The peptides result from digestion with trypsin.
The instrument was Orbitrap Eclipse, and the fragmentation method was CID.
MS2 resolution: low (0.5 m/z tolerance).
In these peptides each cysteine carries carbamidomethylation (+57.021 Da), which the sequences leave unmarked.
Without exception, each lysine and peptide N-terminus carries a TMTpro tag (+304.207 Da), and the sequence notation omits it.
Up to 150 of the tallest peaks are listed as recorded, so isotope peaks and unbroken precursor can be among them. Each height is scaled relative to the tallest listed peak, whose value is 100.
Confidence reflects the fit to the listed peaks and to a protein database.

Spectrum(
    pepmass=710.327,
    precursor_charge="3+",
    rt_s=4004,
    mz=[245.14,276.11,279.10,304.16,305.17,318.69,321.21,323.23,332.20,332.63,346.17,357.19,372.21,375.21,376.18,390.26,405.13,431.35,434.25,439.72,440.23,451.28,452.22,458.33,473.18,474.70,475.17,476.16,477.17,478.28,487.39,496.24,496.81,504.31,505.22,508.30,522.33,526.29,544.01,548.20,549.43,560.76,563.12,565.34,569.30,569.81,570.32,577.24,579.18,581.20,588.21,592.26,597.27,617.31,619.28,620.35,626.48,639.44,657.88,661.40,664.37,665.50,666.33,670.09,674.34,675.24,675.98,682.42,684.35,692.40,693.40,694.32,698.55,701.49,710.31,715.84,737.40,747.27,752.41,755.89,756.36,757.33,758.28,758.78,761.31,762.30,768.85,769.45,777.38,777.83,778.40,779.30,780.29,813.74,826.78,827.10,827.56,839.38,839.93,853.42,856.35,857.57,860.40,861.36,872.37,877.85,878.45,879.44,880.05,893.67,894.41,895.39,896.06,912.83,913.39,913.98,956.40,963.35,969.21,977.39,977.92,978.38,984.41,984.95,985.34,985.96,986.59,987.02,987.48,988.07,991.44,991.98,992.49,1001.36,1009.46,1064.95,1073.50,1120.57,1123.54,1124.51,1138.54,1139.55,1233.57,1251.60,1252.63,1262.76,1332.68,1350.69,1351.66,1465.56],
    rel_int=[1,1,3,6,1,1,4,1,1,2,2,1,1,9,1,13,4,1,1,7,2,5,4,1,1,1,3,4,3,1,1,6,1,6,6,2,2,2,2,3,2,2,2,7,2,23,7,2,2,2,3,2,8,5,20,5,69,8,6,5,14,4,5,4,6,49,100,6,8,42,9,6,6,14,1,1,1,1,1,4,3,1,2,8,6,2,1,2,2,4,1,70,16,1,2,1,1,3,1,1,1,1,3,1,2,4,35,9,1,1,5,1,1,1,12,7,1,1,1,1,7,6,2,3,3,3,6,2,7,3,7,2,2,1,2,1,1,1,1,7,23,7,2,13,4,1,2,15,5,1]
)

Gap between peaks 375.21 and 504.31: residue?
The gap equals 129.10 and corresponds to glutamate (E), which has a residue mass of 129.04.

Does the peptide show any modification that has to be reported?
Yes, this peptide has oxidation on M1.

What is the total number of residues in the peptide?
15 residues.

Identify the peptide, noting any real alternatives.
* M(ox)LVDDDELVCDEAER | secure, 99%

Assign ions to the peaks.
* 304.16 = y_2
* 375.21 = y_3
* 376.18 = y_3 13C
* 390.26 = y_6^2 or b_4^2
* 439.72 = y_7^2
* 496.24 = y_8^2
* 504.31 = y_4
* 565.34 = b_2
* 569.81 = b_7^2
* 619.28 = y_5
* 620.35 = y_5 13C
* 626.48 = b_8^2
* 664.37 = b_3
* 665.50 = b_3 13C
* 675.98 = y_11^2 or b_9^2
* 755.89 = b_10^2
* 761.31 = y_6-H2O
* 779.30 = y_6
* 780.29 = y_6 13C
* 839.38 = y_14^2
* 860.40 = y_7-H2O
* 861.36 = y_7-H2O 13C
* 894.41 = b_5
* 895.39 = b_5 13C
* 913.39 = b_13^2
* 977.92 = b_14^2
* 1009.46 = b_6
* 1138.54 = b_7
* 1139.55 = b_7 13C
* 1233.57 = b_8-H2O
* 1251.60 = b_8
* 1252.63 = b_8 13C
* 1350.69 = b_9
* 1351.66 = b_9 13C

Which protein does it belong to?
Polynucleotide kinase PNKP phosphatase domain-containing protein (KY5_7462, A0A291QKX8), residues 146 to 160.